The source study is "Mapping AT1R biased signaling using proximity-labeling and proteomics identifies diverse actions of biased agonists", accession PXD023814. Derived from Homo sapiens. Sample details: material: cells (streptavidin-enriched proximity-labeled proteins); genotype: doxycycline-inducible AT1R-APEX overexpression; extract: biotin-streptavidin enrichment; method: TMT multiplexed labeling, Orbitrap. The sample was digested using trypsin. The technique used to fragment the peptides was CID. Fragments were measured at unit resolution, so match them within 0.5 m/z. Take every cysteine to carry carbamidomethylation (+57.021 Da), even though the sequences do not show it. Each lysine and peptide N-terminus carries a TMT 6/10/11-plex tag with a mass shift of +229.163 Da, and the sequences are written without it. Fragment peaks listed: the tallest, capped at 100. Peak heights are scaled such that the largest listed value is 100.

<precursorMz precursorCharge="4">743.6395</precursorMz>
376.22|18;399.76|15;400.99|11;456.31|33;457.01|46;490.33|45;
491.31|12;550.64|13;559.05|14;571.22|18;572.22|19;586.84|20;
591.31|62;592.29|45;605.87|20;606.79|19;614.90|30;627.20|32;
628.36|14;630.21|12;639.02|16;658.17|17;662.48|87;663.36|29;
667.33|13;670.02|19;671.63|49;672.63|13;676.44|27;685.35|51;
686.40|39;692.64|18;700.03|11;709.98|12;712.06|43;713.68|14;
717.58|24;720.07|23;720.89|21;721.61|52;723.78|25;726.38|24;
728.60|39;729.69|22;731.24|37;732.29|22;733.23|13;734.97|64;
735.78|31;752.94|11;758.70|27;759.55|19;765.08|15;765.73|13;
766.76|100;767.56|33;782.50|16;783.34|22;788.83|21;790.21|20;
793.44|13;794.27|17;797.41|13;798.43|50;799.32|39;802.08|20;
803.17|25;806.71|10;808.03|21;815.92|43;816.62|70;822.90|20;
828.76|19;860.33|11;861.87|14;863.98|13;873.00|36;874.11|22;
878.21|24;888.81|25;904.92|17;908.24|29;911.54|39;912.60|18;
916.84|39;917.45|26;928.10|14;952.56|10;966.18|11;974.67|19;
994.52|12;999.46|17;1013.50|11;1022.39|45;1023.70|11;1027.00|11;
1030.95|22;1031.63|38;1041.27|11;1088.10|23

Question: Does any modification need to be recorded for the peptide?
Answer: No, nothing to report.

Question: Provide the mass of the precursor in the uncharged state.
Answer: Result 2970.529 Da; calc: (m/z − 1.00728) × 4.

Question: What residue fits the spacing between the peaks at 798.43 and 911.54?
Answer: Here the gap is 113.11, a match for leucine or isoleucine (L/I) with its residue mass of 113.08.

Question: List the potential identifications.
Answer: VENILLNDGGNYVLCDFGSATNK
P(correct): 99%
Alternative assignments: nothing close

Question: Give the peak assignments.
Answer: 376.22 y1+ | 490.33 y2+ | 491.31 y2+ 13C | 572.22 b3+ | 591.31 y3+ | 662.48 y4+ | 663.36 y4+ 13C | 667.33 b4-H2O+ | 685.35 b4+ | 766.76 b12++ | 798.43 b5+ | 815.92 b13++ | 911.54 b6+ | 912.60 b6+ 13C | 916.84 y15++ | 952.56 b15++ | 1030.95 y17++

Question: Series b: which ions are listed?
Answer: b3, b4, b5, b6, b12, b13 and b15.

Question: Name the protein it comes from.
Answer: BMP-2-inducible protein kinase (BMP2K, Q9NSY1), residues 183 to 205.

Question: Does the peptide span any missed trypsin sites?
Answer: No site was missed.